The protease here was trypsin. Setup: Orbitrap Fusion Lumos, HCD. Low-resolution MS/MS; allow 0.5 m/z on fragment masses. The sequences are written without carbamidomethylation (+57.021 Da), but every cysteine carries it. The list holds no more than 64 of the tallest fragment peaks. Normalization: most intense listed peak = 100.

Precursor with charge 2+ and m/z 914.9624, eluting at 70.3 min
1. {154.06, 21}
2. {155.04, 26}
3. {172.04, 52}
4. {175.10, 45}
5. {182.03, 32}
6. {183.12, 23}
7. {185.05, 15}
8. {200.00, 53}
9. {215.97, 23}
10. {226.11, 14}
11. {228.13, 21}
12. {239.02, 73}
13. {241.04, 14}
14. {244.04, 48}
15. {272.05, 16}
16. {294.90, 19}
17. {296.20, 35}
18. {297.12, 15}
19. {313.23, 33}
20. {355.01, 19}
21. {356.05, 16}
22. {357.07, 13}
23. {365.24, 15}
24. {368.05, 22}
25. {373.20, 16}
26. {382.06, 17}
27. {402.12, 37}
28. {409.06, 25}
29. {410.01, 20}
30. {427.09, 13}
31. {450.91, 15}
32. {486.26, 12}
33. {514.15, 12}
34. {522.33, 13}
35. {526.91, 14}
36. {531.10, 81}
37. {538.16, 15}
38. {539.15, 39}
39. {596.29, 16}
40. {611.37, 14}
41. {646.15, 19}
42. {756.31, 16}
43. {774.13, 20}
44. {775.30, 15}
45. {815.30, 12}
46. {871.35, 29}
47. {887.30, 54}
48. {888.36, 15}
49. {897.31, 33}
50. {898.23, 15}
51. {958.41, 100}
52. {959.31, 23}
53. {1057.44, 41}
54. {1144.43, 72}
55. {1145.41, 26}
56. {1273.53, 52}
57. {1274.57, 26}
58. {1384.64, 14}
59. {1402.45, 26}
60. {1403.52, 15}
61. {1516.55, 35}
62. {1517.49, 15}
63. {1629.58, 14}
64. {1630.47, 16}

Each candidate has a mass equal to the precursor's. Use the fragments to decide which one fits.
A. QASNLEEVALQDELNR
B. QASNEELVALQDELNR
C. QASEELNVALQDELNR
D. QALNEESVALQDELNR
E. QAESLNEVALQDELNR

QALNEESVALQDELNR, listed as D.

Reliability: 0.99
Ions assigned: 172.04 (a2), 175.10 (y1), 182.03 (b2-H2O), 200.00 (b2), 272.05 (y2-NH3), 294.90 (b3-H2O), 313.23 (b3), 402.12 (y3), 409.06 (b4-H2O), 427.09 (b4), 514.15 (y4-NH3), 531.10 (y4), 538.16 (b5-H2O), 539.15 (b5-NH3), 646.15 (y5), 756.31 (y6-H2O), 774.13 (y6), 815.30 (y14^2), 871.35 (b8), 887.30 (y7), 888.36 (y7+i), 958.41 (y8), 959.31 (y8+i), 1057.44 (y9), 1144.43 (y10), 1145.41 (y10+i), 1273.53 (y11), 1274.57 (y11+i), 1384.64 (y12-H2O), 1402.45 (y12), 1403.52 (y12+i), 1516.55 (y13), 1517.49 (y13+i), 1629.58 (y14), 1630.47 (y14+i)